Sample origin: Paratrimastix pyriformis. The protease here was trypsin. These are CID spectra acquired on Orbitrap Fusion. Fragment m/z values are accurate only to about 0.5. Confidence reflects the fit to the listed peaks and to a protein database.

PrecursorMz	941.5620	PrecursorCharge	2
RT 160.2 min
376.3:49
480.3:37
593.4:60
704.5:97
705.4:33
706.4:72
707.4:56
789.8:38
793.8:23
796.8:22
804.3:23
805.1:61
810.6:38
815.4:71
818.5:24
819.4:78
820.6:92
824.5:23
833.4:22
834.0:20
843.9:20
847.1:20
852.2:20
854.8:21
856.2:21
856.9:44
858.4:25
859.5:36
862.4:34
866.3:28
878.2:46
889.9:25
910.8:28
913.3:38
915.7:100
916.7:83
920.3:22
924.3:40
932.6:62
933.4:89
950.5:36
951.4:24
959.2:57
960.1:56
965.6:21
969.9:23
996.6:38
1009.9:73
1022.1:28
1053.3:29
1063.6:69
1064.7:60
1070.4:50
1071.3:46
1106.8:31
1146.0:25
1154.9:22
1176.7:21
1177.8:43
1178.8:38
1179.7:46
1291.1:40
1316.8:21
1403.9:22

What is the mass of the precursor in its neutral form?
Multiplying (m/z − 1.00728) by 2 gives a neutral mass of 1881.109 Da.

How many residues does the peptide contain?
Length: 12 residues.

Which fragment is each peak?
y1 (376.3), y4 (704.5), y5 (819.4), y7 (1063.6), y8 (1176.7), b2 (480.3), b3 (593.4), b4 (706.4), b6 (950.5), y4 13C (705.4), b6 13C (951.4)

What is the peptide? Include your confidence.
[TMT6plex]-SYLLLMIDNTLK[TMT6plex] (prob. 99%)

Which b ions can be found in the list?
b2, b3, b4 and b6.